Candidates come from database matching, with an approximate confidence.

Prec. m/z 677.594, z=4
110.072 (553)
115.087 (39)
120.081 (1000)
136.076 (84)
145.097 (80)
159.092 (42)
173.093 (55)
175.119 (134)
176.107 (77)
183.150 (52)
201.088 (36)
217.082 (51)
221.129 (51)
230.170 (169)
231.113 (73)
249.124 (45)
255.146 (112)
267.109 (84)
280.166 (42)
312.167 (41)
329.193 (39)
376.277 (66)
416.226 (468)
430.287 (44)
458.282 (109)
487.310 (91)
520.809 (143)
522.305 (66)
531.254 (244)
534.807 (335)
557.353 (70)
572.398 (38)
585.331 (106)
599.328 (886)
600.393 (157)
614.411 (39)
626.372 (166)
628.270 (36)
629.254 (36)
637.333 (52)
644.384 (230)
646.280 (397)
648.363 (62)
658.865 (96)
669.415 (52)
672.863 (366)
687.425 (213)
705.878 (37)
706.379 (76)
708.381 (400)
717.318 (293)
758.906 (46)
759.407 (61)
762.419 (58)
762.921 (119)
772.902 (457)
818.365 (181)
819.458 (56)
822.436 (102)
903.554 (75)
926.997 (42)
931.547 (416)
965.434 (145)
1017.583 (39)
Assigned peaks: 175.119 y1 +R | 329.193 y3 +GP | 416.226 y4 +S | 531.254 y5 +D | 646.280 y6 +N(deam) | 717.318 y7 +A | 818.365 y8 +T | 965.434 y9 +F | 430.287 b2 +(tmt)-SL | 487.310 b3 +G | 600.393 b4 +I | 687.425 b5 +S | 931.547 b7 +PF | 534.807 b8(2+) +H | 599.328 b9(2+) +E | 672.863 b10(2+) +F | 708.381 b11(2+) +A | 772.902 b12(2+) +E | 822.436 b13(2+) +V | 255.146 y2-17 | 312.167 y3-17 | 628.270 y6-18 | 629.254 y6-17 | 669.415 b5-18 | 572.398 a4 | 903.554 a7 | 145.097 TA-28 internal | 173.093 TA internal | 201.088 AE internal | 221.129 FT-28 internal | 231.113 FT-18 internal | 249.124 FT internal | 267.109 HE internal | 110.072 imm(H) | 120.081 imm(F) | 230.170 whole tag
Interpretation: (tmt)-SLGISPFHEFAEVVFTAN(deam)DSGPR 99%
Formula: C120[13C]4H184N29[15N]O38 | Theoretical neutral mass: 2706.3492 Da | Explained intensity: 79% | Bonds covered: 19 of 22 | From protein: Transthyretin (TTR, O46375) | Order taken from the database: S1-L2, P6-F7, G21-P22

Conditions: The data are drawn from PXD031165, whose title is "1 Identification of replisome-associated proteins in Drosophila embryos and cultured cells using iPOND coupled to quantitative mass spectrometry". The biological material was derived from Drosophila melanogaster. Peptides were generated by digestion with trypsin. Which fragmentation method? HCD.